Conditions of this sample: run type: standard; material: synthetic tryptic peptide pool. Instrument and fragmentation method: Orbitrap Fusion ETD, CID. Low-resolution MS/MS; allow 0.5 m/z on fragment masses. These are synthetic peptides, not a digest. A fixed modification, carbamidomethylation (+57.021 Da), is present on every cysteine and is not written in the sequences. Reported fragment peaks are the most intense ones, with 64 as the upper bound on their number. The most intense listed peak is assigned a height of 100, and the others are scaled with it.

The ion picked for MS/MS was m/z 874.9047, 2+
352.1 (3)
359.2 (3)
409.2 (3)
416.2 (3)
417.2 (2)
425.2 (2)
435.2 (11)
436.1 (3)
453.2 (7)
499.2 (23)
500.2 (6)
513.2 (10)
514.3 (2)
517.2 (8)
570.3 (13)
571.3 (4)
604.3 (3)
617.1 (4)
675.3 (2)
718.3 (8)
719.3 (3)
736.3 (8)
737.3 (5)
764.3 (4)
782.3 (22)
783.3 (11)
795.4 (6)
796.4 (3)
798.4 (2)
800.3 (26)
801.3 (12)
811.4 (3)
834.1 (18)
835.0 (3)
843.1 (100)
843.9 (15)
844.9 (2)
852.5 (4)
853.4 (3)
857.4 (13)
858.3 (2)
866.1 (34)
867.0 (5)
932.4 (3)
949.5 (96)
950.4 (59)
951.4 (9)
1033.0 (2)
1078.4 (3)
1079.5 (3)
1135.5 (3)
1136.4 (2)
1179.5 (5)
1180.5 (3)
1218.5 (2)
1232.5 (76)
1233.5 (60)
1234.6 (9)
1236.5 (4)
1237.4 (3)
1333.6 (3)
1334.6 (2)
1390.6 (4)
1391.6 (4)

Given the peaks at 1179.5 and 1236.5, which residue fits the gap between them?
The spacing of 57.0 matches glycine (G), whose residue mass is 57.0.

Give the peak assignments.
949.5 (y10), 1232.5 (y13), 1233.5 (y13 isotope), 950.4 (y10 isotope), 866.1 (precursor-18^2+), 800.3 (b9), 499.2 (b6-18), 782.3 (b9-18), 570.3 (y6), 801.3 (b9 isotope), 783.3 (b9-18 isotope), 513.2 (y5), 517.2 (b6), 795.4 (y8), 1179.5 (b13), 1236.5 (b14), 1390.6 (y15), 1391.6 (y15 isotope), 852.5 (y9), 571.3 (y6 isotope), 1135.5 (y12), 1180.5 (b13 isotope), 932.4 (y10-17), 1237.4 (b14 isotope), 1078.4 (y11), 416.2 (y4), 796.4 (y8 isotope), 359.2 (b4), 514.3 (y5 isotope), 1136.4 (y12 isotope), 1218.5 (b14-18)

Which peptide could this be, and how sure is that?
PGGM(ox)GTPGEPGPQGPPGSR, probability 95%